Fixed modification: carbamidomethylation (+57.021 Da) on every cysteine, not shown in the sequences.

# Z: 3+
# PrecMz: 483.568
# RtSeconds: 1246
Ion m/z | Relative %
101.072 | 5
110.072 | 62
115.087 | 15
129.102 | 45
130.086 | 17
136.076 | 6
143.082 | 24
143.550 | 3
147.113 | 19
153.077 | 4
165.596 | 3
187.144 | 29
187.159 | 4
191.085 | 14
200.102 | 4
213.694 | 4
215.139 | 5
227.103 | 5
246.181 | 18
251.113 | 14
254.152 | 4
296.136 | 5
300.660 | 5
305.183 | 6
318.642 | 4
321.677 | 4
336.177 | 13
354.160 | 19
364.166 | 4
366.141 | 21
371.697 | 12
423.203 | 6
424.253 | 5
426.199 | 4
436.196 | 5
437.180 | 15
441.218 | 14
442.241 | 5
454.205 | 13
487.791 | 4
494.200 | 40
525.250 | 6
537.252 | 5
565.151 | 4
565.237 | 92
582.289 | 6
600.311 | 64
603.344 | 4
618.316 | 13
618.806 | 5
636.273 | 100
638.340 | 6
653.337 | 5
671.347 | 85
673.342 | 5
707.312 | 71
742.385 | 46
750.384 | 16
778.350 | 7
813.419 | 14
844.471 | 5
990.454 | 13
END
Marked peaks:
147.11 y1
305.18 y3
442.24 y4
600.31 y6
300.66 y6²⁺
671.35 y7
336.18 y7²⁺
742.39 y8
371.70 y8²⁺
813.42 y9
565.24 b6
636.27 b7
318.64 b7²⁺
707.31 b8
354.16 b8²⁺
778.35 b9
129.10 y1-H2O
130.09 y1-NH3
582.29 y6-H2O
653.34 y7-H2O
990.45 b12-NH3
537.25 a6
115.09 internal AA-CO
143.08 internal AA
200.10 internal AGA
296.14 internal GTH
110.07 imm(H)
Ranking:
  [+43.0058]-AHNAGAAAAAGTHSAK	90%
PTMs: carbamylation on the N-terminus
Explained intensity: 71%
Order not fixed by the main ion series: A1-A6, G11-T12, S14-A15

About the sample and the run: Species sampled: Homo sapiens. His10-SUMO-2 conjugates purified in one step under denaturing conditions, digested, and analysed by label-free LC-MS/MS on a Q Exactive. Sample details: strain: U2OS; extract: His10-SUMO-2 conjugate purification (denaturing). Ion dissociation was performed by HCD.